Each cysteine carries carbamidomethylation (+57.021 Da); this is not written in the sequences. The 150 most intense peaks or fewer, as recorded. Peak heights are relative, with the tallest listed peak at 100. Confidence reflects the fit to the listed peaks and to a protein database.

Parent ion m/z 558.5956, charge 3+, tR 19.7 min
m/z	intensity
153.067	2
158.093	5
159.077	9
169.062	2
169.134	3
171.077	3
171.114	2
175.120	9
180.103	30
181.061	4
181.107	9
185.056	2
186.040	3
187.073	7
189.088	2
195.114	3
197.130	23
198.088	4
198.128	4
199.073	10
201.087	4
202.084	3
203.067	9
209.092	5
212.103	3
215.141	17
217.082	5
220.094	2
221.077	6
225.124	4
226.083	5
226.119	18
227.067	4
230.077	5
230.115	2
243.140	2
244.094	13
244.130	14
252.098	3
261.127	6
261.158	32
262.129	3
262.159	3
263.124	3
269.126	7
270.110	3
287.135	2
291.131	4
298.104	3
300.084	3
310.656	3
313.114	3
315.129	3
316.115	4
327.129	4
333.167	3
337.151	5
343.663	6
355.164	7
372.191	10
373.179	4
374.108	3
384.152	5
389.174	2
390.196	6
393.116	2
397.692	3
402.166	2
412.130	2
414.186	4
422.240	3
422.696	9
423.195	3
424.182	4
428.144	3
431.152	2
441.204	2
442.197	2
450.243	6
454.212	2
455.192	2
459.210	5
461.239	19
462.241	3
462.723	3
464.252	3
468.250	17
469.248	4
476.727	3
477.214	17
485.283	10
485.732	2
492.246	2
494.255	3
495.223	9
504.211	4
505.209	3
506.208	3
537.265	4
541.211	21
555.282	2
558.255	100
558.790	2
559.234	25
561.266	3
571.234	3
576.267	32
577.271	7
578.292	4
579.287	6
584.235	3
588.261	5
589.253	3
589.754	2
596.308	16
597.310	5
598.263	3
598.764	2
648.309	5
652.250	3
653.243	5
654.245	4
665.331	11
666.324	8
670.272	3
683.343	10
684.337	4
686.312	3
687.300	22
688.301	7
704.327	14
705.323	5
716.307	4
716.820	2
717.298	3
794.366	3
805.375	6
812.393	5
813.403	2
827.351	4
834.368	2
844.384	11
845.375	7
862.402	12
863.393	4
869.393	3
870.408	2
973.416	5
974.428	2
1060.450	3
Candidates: {"[Glu->pyro-Glu]-EIKDQSEGTQDAENK": "70%"}
Neutral mass: 1672.765 Da
What each peak is: {"261.16": "y2", "461.24": "y4", "576.27": "y5", "704.33": "y6", "805.38": "y7", "862.40": "y8", "225.12": "b2", "468.25": "b4", "596.31": "b5", "683.34": "b6", "812.39": "b7", "485.73": "b9^2+", "244.13": "y2-17", "372.19": "y3-18", "373.18": "y3-17", "686.31": "y6-18", "687.30": "y6-17", "343.66": "y6-18^2+", "844.38": "y8-18", "845.38": "y8-17", "422.70": "y8-18^2+", "716.82": "y13-17^2+", "450.24": "b4-18", "578.29": "b5-18", "579.29": "b5-17", "665.33": "b6-18", "333.17": "b6-18^2+", "794.37": "b7-18", "397.69": "b7-18^2+", "476.73": "b9-18^2+", "477.21": "b9-17^2+", "598.26": "b11-18^2+", "197.13": "a2", "159.08": "int. GT", "169.06": "int. EG-18", "187.07": "int. EG", "189.09": "int. SE-28", "199.07": "int. SE-18", "201.09": "int. AE", "212.10": "int. TQ-18", "217.08": "int. SE", "230.12": "int. TQ", "244.09": "int. DQ", "298.10": "int. DAE-18", "316.12": "int. DAE", "402.17": "int. QSEG", "262.16": "y2 M+1", "423.20": "y8-18^2+ M+1", "462.24": "y4 M+1", "577.27": "y5 M+1", "597.31": "b5 M+1", "598.76": "b11-18^2+ M+1", "688.30": "y6-17 M+1", "813.40": "b7 M+1"}

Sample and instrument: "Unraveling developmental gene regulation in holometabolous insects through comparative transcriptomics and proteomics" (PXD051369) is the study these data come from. Sample origin: Bombyx mori. Recorded for this sample: material: whole animal; time: egg, freshly laid (white); stage: egg. Peptides were generated by digestion with trypsin. Tandem mass spectra were obtained on Orbitrap Exploris 480 by means of HCD fragmentation.